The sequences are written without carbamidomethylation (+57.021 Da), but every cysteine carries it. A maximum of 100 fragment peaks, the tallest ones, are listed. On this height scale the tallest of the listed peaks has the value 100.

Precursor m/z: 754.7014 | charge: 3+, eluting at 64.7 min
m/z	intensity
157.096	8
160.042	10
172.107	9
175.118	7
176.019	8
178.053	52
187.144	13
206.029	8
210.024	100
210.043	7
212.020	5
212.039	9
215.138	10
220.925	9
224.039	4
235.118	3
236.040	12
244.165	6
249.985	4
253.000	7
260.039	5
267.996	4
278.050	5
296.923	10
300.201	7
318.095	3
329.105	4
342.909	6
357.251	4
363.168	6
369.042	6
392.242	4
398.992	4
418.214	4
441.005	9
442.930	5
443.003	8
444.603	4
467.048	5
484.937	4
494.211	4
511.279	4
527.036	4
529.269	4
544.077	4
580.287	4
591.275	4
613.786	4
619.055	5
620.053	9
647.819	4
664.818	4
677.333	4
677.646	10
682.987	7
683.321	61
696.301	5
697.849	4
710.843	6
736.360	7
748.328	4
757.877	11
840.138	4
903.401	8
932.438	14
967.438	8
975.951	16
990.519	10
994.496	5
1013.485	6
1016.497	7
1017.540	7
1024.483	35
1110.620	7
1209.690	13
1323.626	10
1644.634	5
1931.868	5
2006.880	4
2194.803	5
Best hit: LTPSGYEWGRQNTDKGNNPK
Confidence in the match: 90%
Chemical formula: C97H148N30O33; Precursor error: -0.1 ppm; Share of listed intensity explained: 24%; Backbone bonds with an ion: 6 of 19; Precursor neutral mass: 2261.082 Da; Order not fixed by the main ion series: L1-T2, G5-E7, W8-K15, G16-N18, P19-K20
Assigned peaks: a(2) (187.144), b(2) (215.138), y(2) (244.165), y(5) (529.269), y(18) 3+ (683.321), y(13) 2+ (757.877), y(16) 2+ (932.438), y(17)-NH3 2+ (967.438), y(17) 2+ (975.951), y(18) 2+ (1024.483)

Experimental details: The study covers Homo sapiens and Mus musculus. Cleavage enzyme: trypsin. The instrument in this experiment was Q Exactive.